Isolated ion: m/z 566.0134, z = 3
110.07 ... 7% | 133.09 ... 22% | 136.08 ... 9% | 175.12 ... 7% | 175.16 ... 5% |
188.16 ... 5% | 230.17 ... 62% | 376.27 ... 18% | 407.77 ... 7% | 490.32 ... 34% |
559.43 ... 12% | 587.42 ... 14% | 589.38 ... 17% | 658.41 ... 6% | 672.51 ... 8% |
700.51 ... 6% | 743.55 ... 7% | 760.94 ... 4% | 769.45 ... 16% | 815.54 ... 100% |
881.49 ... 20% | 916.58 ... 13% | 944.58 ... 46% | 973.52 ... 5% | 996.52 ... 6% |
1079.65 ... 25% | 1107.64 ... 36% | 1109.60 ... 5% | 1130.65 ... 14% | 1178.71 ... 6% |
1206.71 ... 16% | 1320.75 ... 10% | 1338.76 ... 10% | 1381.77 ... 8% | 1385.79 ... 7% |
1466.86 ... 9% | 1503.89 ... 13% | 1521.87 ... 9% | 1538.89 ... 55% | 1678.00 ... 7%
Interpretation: (tmt)-K(tmt)LDEYVNK(tmt)
Est. probability: 0.99
PTMs: a TMT 6/10/11-plex tag on the N-terminus, a TMT 6/10/11-plex tag on K1 and a TMT 6/10/11-plex tag on K8
Chemical formula: C69[13C]12H133N14[15N]3O21
Calculated mass: 1695.0176 Da
Explained intensity: 68%
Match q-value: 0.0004
Organism: Nematostella vectensis
Precursor neutral mass: 1695.018 Da
Residues whose order the peaks leave open: none
Ions assigned:
mz,ion
136.08,imm. Y
230.17,tag ion
376.27,y_1
490.32,y_2
559.43,a_1
587.42,b_1
589.38,y_3
672.51,a_2
700.51,b_2
815.54,b_3
881.49,y_5
916.58,a_4
944.58,b_4
996.52,y_6
1079.65,a_5
1107.64,b_5
1109.60,y_7
1178.71,a_6
1206.71,b_6
1320.75,b_7

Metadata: The sample was sourced from Nematostella vectensis. Sample details: material: decellularized mesoglea (extracellular matrix). Proteolysis was carried out with trypsin. Spectrometer: Q Exactive.